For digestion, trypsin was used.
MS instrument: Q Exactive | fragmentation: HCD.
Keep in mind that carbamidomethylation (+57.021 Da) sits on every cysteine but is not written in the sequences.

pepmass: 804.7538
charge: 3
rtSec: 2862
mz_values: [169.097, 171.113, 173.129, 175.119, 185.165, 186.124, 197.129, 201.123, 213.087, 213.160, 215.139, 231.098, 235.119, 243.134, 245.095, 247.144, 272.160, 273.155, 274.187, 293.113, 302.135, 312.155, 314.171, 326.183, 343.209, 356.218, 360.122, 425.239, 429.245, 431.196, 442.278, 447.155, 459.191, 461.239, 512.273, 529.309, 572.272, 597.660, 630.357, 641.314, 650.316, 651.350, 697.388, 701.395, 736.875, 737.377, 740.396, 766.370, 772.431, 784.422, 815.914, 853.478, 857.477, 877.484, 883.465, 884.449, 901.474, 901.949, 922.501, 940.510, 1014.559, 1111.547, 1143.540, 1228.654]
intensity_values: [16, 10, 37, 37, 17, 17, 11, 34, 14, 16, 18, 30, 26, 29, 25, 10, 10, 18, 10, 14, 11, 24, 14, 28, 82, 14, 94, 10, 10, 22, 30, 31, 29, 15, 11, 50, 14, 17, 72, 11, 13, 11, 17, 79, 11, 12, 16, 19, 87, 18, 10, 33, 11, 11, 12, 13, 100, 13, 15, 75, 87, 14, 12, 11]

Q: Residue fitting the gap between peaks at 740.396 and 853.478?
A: A residue mass of 113.084, that of leucine or isoleucine (L/I), matches the observed gap of 113.082.

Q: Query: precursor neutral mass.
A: (m/z − 1.00728) × 3 = 2411.240 Da.

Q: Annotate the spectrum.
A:
y1 175.119
y3 343.209
y4 442.278
y5 529.309
y6 630.357
y7 701.395
y8 772.431
y9 901.474
y10 1014.559
y12 1228.654
y14++ 736.875
b5 429.245
b8 740.396
b9 853.478
b10 940.510
b13++ 650.316
y3-NH3 326.183
y9-H2O 883.465
y9-NH3 884.449
b10-H2O 922.501
internal PA 169.097
internal LS-CO 173.129
internal VL-CO 185.165
internal GK 186.124
internal VP 197.129
internal LS 201.123
internal PD 213.087
internal VL 213.160
internal LE-CO 215.139
internal LE 243.134
internal PM(ox) 245.095
internal SGK 273.155
internal PDV 312.155
internal LEA 314.171
internal PM(ox)D 360.122
internal PDVL 425.239
internal SPM(ox)D 447.155
internal PM(ox)DV 459.191
internal PDVLS 512.273
internal PM(ox)DVL 572.272
y14++ isotope 737.377

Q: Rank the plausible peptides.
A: GVSGKPDVLSPM(ox)DVLEAATSVPAR - 99%

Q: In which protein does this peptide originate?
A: Amidohydrolase family, putative (COPRO5265_0712, B5Y8G3, Coprothermobacter proteolyticus), residues 304 to 327.

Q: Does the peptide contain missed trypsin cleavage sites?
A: Zero missed sites.